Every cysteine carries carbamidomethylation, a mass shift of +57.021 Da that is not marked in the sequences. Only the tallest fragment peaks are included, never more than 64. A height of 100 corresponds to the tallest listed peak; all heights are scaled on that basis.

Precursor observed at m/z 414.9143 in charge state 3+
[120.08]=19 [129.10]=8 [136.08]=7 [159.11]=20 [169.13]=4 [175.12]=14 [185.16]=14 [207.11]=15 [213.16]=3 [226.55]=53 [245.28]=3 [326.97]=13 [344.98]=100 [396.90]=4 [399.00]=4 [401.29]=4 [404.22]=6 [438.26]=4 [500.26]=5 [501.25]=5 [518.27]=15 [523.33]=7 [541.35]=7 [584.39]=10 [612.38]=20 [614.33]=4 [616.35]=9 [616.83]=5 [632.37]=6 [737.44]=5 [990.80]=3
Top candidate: RLALSALNSAAR
Chance of being right: 90%
PTMs: none; Calculated monoisotopic mass: 1241.7204 Da; Cleavages seen: 5 of 11; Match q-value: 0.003; Observed mass: 1241.721 Da; Stretches of unproven order: R1-S5, S9-A11
Labelled peaks:
y1 175.12
y4 404.22
y5-H2O 500.26
y5 518.27
b5-H2O 523.33
b5 541.35
a6 584.39
b6 612.38

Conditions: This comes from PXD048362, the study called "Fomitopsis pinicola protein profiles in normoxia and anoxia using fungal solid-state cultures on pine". The sample derives from Fomitopsis pinicola. Proteins were cut into peptides with trypsin. Spectrometer: Orbitrap Exploris 480.